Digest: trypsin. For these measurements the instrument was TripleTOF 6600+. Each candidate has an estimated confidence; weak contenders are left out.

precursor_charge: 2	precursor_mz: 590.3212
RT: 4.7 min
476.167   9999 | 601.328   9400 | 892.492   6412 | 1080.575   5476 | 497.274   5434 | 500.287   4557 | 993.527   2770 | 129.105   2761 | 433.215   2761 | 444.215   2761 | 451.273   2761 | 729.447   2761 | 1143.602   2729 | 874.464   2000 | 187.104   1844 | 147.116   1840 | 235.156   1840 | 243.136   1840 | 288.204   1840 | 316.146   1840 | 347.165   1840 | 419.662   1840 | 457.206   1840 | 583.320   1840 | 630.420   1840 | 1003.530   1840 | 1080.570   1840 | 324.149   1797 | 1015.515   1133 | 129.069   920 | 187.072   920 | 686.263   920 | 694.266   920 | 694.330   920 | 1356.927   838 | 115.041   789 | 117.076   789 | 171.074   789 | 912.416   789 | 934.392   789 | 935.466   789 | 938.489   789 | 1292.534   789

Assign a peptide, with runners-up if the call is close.
* VSTYKTPQQK - confident, 99%

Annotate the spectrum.
147.116 y1, 187.104 b2, 433.215 b4-H2O, 497.274 y8(2+), 500.287 y4, 583.320 y5-H2O, 601.328 y5, 874.464 y7-H2O, 892.492 y7, 993.527 y8, 1015.515 b9-H2O, 1080.570 y9

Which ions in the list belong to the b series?
b2.

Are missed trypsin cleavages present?
The count is 1, after K5.